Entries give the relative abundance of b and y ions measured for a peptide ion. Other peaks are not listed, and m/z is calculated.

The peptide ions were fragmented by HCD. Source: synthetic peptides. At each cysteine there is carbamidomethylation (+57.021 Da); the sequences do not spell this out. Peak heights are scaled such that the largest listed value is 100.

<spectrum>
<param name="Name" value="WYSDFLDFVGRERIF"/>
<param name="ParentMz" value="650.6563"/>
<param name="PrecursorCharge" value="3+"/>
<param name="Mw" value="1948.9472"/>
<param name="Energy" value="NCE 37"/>
<mz_values>166.086 279.170 435.271 438.756 512.290 564.314 569.804 626.346 699.880 757.394 777.437 800.910 876.505 882.441 1023.573 1138.600</mz_values>
<intensity_values>11 3 9 15 91 5 22 28 73 24 2 100 2 58 2 3</intensity_values>
<label>"y1" "y2" "y3" "y7^2" "y8^2" "y4" "y9^2" "y10^2" "y11^2" "y12^2" "y6" "y13^2" "y7" "y14^2" "y8" "y9"</label>
</spectrum>

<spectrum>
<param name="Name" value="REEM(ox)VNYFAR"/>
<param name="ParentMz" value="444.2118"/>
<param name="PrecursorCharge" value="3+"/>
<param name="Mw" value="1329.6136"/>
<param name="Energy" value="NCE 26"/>
<mz_values>175.119 246.156 278.648 281.618 286.151 331.152 388.174 393.224 415.194 469.705 556.288 562.229 661.297 670.331 769.399 775.340 938.404</mz_values>
<intensity_values>16 27 3 28 13 1 2 56 52 6 74 100 25 67 6 17 2</intensity_values>
<label>"y1" "y2" "y4^2" "b4^2" "b2" "b5^2" "b6^2" "y3" "b3" "b7^2" "y4" "b4" "b5" "y5" "y6" "b6" "b7"</label>
</spectrum>

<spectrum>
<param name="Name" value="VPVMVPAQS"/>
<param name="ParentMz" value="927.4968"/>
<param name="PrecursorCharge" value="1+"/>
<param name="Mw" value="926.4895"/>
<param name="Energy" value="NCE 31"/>
<mz_values>197.128 234.108 296.197 305.146 402.198 427.237 501.267 526.306 623.359 694.396</mz_values>
<intensity_values>23 3 18 2 56 100 7 37 1 2</intensity_values>
<label>"b2" "y2" "b3" "y3" "y4" "b4" "y5" "b5" "b6" "b7"</label>
</spectrum>

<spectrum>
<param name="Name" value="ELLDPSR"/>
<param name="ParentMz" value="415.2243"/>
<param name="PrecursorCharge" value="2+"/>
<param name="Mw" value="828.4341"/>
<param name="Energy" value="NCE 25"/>
<mz_values>175.119 243.134 262.151 294.161 359.204 474.231 587.315</mz_values>
<intensity_values>3 10 2 4 100 35 33</intensity_values>
<label>"y1" "b2" "y2" "y5^2" "y3" "y4" "y5"</label>
</spectrum>

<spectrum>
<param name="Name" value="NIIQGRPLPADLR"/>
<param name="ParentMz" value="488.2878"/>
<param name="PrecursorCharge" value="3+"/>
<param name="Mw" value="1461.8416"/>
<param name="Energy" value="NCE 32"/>
<mz_values>175.119 228.134 286.164 288.203 341.218 474.267 497.793 561.823 571.320 618.365 674.907 781.457</mz_values>
<intensity_values>6 17 3 95 3 1 11 33 8 100 3 8</intensity_values>
<label>"y1" "b2" "y5^2" "y2" "b3" "y4" "y9^2" "y10^2" "y5" "y11^2" "y12^2" "y7"</label>
</spectrum>

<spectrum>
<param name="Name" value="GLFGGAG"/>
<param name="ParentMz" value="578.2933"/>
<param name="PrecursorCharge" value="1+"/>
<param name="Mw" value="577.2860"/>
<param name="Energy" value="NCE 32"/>
<mz_values>147.076 171.113 204.098 261.119 318.181 375.203 408.188 432.224 503.261 521.272</mz_values>
<intensity_values>49 51 49 84 46 34 100 21 23 5</intensity_values>
<label>"y2" "b2" "y3" "y4" "b3" "b4" "y5" "b5" "b6" "y6"</label>
</spectrum>

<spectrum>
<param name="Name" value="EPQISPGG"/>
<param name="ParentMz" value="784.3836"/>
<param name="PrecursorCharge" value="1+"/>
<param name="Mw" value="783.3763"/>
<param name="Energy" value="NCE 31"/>
<mz_values>230.114 317.146 355.161 468.245 555.277 655.341</mz_values>
<intensity_values>100 73 48 30 45 6</intensity_values>
<label>"y3" "y4" "b3" "b4" "b5" "y7"</label>
</spectrum>

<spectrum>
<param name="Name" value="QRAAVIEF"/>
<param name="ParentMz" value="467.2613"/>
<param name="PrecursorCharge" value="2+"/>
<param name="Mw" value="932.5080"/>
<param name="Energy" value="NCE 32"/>
<mz_values>166.086 285.167 295.129 403.232 427.241 526.310 639.394 649.356 768.436</mz_values>
<intensity_values>72 2 3 15 15 100 78 3 53</intensity_values>
<label>"y1" "b2" "y2" "y7^2" "b4" "b5" "b6" "y6" "b7"</label>
</spectrum>

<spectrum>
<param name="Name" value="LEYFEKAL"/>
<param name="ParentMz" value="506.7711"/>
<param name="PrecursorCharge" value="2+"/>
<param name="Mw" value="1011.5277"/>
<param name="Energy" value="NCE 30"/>
<mz_values>132.102 203.139 243.134 304.176 331.234 385.708 406.197 460.277 553.266 607.345 682.308 770.408 881.440 899.451</mz_values>
<intensity_values>18 8 100 3 33 9 6 27 1 30 2 65 11 17</intensity_values>
<label>"y1" "y2" "b2" "y5^2" "y3" "y6^2" "b3" "y4" "b4" "y5" "b5" "y6" "b7" "y7"</label>
</spectrum>

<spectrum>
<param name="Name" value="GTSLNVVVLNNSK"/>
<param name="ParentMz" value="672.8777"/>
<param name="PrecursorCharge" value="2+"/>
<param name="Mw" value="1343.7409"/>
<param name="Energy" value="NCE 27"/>
<mz_values>147.113 159.076 234.145 246.108 348.188 359.193 462.231 473.235 572.304 575.315 671.372 674.383 770.441 773.452 872.520 883.525 986.563 1099.647 1186.679</mz_values>
<intensity_values>3 2 4 1 7 4 18 5 12 33 6 55 2 100 33 4 47 5 5</intensity_values>
<label>"y1" "b2" "y2" "b3" "y3" "b4" "y4" "b5" "b6" "y5" "b7" "y6" "b8" "y7" "y8" "b9" "y9" "y10" "y11"</label>
</spectrum>

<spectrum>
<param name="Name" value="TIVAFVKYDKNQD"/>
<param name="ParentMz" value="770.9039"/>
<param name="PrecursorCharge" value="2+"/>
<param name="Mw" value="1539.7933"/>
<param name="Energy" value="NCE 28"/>
<mz_values>215.139 262.103 314.207 376.146 385.245 504.241 505.251 532.313 578.785 614.304 619.268 631.381 640.356 663.838 704.385 720.380 782.332 910.427 922.540 1009.495 1037.567 1156.563 1165.662 1227.600 1279.704 1326.669</mz_values>
<intensity_values>100 15 53 13 35 12 5 19 6 24 10 7 4 46 13 5 24 33 4 25 6 24 9 22 3 21</intensity_values>
<label>"b2" "y2" "b3" "y3" "b4" "y4" "y8^2" "b5" "y9^2" "y10^2" "y5" "b6" "b11^2" "y11^2" "b12^2" "y12^2" "y6" "y7" "b8" "y8" "b9" "y9" "b10" "y10" "b11" "y11"</label>
</spectrum>